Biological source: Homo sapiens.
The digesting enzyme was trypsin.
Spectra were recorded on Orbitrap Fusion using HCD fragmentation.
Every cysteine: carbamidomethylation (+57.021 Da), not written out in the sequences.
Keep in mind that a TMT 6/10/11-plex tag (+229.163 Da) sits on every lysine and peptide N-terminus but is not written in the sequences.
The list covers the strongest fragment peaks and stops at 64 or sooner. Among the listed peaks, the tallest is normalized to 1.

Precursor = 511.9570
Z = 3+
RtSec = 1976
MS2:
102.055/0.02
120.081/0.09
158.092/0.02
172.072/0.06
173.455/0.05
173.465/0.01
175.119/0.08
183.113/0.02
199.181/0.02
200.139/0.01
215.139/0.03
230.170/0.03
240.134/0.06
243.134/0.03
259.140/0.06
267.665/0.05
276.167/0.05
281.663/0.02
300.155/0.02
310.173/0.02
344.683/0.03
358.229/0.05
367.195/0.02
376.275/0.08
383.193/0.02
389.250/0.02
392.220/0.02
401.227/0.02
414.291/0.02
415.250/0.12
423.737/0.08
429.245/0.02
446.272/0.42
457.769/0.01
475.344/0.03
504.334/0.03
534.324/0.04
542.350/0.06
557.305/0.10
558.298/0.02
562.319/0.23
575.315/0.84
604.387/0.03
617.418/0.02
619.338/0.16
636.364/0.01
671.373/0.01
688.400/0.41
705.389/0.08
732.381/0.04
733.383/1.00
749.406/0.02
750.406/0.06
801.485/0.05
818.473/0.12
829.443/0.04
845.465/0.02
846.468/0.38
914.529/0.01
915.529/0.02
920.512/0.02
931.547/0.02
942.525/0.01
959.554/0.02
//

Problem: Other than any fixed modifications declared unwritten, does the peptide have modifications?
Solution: No, none.

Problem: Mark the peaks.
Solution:
102.06  immonium E
120.08  immonium F
158.09  y1-NH3
172.07  internal-GN
175.12  y1
215.14  internal-LT
230.17  cleaved tag
243.13  internal-LE
259.14  y2-NH3
276.17  y2
300.16  internal-LEG
358.23  b1
389.25  y3
415.25  b2
429.25  y4-NH3
446.27  y4
534.32  a3
557.31  y5-H2O
562.32  b3
575.32  y5
619.34  b4
671.37  y6-NH3
688.40  y6
705.39  a5
733.38  b5
801.49  y7
818.47  a6
829.44  b6-NH3
846.47  b6
915.53  y8
942.53  b7-NH3
959.55  b7

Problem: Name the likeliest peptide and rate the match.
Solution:
  QGFGNLLEGLTR (almost certain)

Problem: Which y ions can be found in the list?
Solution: y1, y2, y3, y4, y5, y6, y7 and y8.